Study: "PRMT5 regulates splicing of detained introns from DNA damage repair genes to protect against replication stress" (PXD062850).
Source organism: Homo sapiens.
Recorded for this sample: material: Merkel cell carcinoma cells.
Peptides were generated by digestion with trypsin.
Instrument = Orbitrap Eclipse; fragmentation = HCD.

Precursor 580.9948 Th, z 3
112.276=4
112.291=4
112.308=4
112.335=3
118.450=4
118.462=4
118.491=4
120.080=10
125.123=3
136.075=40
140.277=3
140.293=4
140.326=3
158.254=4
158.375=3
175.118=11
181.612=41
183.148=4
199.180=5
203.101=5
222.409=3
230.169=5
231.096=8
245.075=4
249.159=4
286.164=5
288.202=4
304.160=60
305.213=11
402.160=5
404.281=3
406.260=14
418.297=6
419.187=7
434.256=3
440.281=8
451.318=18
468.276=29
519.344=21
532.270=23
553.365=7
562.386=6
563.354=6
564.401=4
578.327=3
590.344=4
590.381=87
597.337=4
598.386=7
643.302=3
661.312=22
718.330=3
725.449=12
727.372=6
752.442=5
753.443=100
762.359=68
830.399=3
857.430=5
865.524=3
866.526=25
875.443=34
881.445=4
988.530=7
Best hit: [TMTpro]-TLAYIITELDER
Reliability: firm, 99%
Could also be: none close
PTMs: a TMTpro tag on the N-terminus
Formula: C72[13C]7H130N16[15N]2O25
Calculated monoisotopic mass: 1739.9630 Da
Error: -0.2 ppm
Explained intensity: 69%
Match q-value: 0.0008
Order not shown by the fragments: none
Assignments: 175.118 = y1, 304.160 = y2, 419.187 = y3, 532.270 = y4, 661.312 = y5, 762.359 = y6, 875.443 = y7, 988.530 = y8, 406.260 = b1, 519.344 = b2, 590.381 = b3, 753.443 = b4, 866.526 = b5, 402.160 = y3-NH3, 643.302 = y5-H2O, 857.430 = y7-H2O, 562.386 = a3, 725.449 = a4, 203.101 = TE-CO internal, 231.096 = TE internal, 245.075 = DE internal, 136.075 = immonium Y, 305.213 = intact tag